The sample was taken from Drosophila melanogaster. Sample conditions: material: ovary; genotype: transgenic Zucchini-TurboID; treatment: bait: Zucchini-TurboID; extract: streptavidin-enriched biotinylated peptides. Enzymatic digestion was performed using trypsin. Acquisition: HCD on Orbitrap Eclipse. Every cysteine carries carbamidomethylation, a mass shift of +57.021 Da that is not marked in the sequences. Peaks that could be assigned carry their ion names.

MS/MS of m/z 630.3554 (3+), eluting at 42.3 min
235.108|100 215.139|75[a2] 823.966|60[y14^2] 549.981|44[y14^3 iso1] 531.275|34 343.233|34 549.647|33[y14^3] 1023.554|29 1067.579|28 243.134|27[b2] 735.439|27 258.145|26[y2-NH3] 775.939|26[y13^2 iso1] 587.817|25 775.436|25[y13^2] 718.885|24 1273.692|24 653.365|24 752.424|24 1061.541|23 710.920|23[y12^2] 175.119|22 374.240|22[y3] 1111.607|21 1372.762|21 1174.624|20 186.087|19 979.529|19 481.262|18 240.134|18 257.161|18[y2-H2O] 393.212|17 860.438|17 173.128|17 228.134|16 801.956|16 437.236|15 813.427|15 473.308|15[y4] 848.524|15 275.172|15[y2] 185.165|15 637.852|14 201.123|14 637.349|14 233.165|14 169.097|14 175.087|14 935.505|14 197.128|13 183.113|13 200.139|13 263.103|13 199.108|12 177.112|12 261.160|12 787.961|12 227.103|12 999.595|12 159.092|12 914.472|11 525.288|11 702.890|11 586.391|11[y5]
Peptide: LEPEYRPGITFIVVQK
Match probability: 90%
Elemental formula: C89H141N21O24; Theoretical neutral mass: 1888.0458 Da; Precursor mass error: -0.8 ppm; Explained intensity: 30%; Backbone bonds with an ion: 7 of 15; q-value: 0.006